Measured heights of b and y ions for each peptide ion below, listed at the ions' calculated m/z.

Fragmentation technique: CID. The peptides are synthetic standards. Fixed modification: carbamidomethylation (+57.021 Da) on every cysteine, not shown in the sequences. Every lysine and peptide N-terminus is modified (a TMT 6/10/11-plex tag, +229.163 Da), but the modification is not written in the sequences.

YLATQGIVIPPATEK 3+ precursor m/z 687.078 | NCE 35
376.276	6	y(1)
387.732	3	y(5)(2+)
436.258	93	y(6)(2+)
492.800	8	y(7)(2+)
505.318	4	y(2)
506.318	1	b(2)
542.334	3	y(8)(2+)
577.355	7	b(3)
606.366	6	y(3)
677.403	5	y(4)
678.402	8	b(4)
774.456	6	y(5)
806.461	2	b(5)
834.001	2	y(14)(2+)
863.482	8	b(6)
871.509	100	y(6)
976.567	6	b(7)
984.593	6	y(7)
1075.635	9	b(8)
1083.661	2	y(8)
1188.719	24	b(9)

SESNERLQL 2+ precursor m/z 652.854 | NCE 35
317.202	12	b(1)
446.245	56	b(2)
466.735	100	b(6)(2+)
523.277	19	b(7)(2+)
529.346	62	y(4)
533.277	25	b(3)
587.307	75	b(8)(2+)
647.320	6	b(4)
772.431	6	y(6)
776.362	69	b(5)
859.463	62	y(7)
988.506	19	y(8)

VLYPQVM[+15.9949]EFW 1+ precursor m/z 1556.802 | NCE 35
442.323	6	b(2)
605.386	55	b(3)
628.244	1	y(4)
702.439	4	b(4)
727.312	2	y(5)
830.497	26	b(5)
929.566	59	b(6)
952.423	59	y(7)
1076.601	15	b(7)
1115.487	24	y(8)
1205.644	40	b(8)
1228.571	8	y(9)
1352.712	100	b(9)

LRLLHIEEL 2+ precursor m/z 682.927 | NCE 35
343.254	1	b(1)
431.795	27	b(5)(2+)
488.337	23	b(6)(2+)
499.355	3	b(2)
552.858	82	b(7)(2+)
612.439	3	b(3)
617.379	100	b(8)(2+)
640.330	7	y(5)
725.523	11	b(4)
753.414	1	y(6)
862.582	15	b(5)
866.498	1	y(7)
975.667	6	b(6)
1022.599	2	y(8)
1104.709	2	b(7)

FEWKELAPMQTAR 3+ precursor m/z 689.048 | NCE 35
246.156	2	y(2)
377.239	14	b(1)
475.262	5	y(4)
506.281	30	b(2)
525.313	19	b(4)(2+)
589.834	60	b(5)(2+)
606.303	5	y(5)
646.376	100	b(6)(2+)
681.895	53	b(7)(2+)
692.361	2	b(3)
703.356	51	y(6)
730.421	16	b(8)(2+)
774.393	37	y(7)
780.432	61	y(11)(2+)
795.941	23	b(9)(2+)
844.953	40	y(12)(2+)
859.971	25	b(10)(2+)
887.477	28	y(8)
910.495	12	b(11)(2+)
946.013	35	b(12)(2+)
1016.519	12	y(9)
1049.618	2	b(4)
1291.745	2	b(6)
1362.782	7	b(7)

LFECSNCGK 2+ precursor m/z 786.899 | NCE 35
343.254	49	b(1)
376.276	15	y(1)
433.297	25	y(2)
477.720	1	y(6)(2+)
490.323	39	b(2)
593.328	30	y(3)
615.776	2	y(8)(2+)
619.365	73	b(3)
707.371	28	y(4)
779.396	7	b(4)
794.403	24	y(5)
866.428	12	b(5)
954.433	95	y(6)
980.471	22	b(6)
1083.476	57	y(7)
1140.502	13	b(7)
1197.523	11	b(8)
1230.544	100	y(8)

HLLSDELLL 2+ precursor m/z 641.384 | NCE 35
245.186	2	y(2)
398.232	5	b(5)(2+)
462.753	24	b(6)(2+)
480.313	1	b(2)
519.295	100	b(7)(2+)
575.837	76	b(8)(2+)
593.397	3	b(3)
795.456	2	b(5)
924.499	5	b(6)
1037.583	13	b(7)

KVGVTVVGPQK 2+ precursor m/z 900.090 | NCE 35
376.276	24	y(1)
428.776	1	y(6)(2+)
472.321	3	b(5)(2+)
504.334	5	y(2)
521.855	3	b(6)(2+)
557.345	1	y(9)(2+)
571.389	2	b(7)(2+)
587.428	50	b(1)
599.900	4	b(8)(2+)
601.387	27	y(3)
648.426	1	b(9)(2+)
658.409	100	y(4)
686.497	24	b(2)
712.456	6	b(10)(2+)
743.518	15	b(3)
757.477	34	y(5)
842.586	27	b(4)
856.545	19	y(6)
943.634	23	b(5)
957.593	25	y(7)
1042.703	37	b(6)
1056.661	6	y(8)
1113.683	43	y(9)
1141.771	71	b(7)
1198.792	27	b(8)
1212.751	42	y(10)
1295.845	1	b(9)
1423.904	14	b(10)

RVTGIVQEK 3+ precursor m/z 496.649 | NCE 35
317.192	2	y(3)(2+)
322.208	6	b(4)(2+)
376.276	19	y(1)
378.750	10	b(5)(2+)
386.271	1	b(1)
428.284	13	b(6)(2+)
485.340	6	b(2)
492.314	2	b(7)(2+)
505.318	17	y(2)
551.837	100	y(8)(2+)
556.835	12	b(8)(2+)
586.387	2	b(3)
633.377	18	y(3)
643.409	2	b(4)
732.445	4	y(4)
756.493	9	b(5)
855.561	5	b(6)